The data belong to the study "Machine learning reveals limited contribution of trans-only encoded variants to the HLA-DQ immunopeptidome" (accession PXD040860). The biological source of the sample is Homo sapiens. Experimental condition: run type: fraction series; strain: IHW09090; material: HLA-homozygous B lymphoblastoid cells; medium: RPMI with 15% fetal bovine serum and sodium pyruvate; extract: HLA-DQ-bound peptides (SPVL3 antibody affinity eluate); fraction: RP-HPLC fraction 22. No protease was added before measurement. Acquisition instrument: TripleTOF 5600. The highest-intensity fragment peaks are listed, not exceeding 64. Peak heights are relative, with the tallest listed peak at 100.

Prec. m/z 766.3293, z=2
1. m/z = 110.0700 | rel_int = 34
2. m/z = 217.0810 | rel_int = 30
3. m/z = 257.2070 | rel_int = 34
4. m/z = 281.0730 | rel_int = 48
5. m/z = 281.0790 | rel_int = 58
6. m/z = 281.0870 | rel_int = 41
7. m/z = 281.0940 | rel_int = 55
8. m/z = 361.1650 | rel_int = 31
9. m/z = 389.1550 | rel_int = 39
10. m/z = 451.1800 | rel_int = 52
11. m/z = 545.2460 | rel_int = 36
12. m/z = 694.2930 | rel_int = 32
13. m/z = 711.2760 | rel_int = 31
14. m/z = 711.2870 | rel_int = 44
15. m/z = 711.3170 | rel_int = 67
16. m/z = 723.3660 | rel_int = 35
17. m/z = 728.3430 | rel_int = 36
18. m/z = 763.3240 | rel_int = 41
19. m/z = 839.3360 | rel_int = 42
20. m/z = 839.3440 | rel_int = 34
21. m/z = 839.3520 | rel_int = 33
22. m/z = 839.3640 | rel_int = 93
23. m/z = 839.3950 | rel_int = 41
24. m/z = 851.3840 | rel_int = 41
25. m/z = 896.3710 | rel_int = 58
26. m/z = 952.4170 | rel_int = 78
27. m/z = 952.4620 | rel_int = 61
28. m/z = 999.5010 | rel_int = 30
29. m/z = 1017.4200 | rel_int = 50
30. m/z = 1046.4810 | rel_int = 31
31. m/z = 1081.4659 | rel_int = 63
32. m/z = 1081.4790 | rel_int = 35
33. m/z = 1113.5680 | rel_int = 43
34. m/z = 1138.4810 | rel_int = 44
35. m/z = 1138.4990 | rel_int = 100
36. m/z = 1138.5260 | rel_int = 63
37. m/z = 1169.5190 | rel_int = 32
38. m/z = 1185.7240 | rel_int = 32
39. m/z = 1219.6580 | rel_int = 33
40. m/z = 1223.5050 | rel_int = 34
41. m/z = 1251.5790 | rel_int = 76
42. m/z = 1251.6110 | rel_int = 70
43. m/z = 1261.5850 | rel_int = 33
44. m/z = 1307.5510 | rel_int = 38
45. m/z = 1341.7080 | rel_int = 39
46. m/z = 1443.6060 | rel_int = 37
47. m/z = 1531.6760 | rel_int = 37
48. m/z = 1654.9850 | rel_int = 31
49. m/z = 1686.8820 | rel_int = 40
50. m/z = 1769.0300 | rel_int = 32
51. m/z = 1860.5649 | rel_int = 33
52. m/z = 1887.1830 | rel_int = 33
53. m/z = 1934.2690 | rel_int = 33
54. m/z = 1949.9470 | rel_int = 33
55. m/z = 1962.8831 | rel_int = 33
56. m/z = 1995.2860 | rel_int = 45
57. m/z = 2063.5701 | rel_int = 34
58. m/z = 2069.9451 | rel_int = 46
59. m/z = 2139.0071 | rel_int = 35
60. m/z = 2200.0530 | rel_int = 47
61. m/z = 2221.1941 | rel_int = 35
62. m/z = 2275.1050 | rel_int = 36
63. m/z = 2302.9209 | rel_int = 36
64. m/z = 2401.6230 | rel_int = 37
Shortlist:
* ANADHMAQIEGLM[Oxidation]D - very likely
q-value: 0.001; Protein: Hypoxia up-regulated protein 1 (HYOU1, Q9Y4L1); Residues: 322-335; Organism: Homo sapiens; Measured neutral mass: 1530.644 Da; Residues the ladder does not order: A1-A7, M13-D14
Fragment assignments: 1138.4990 is b11; 952.4170 is b9; 1251.5790 is b12; 281.0790 is y2; 451.1800 is y4; 711.2870 is b7; 1443.6060 is y13-17; 1081.4790 is b10; 110.0700 is imm H; 839.3440 is b8; 217.0810 is y2-64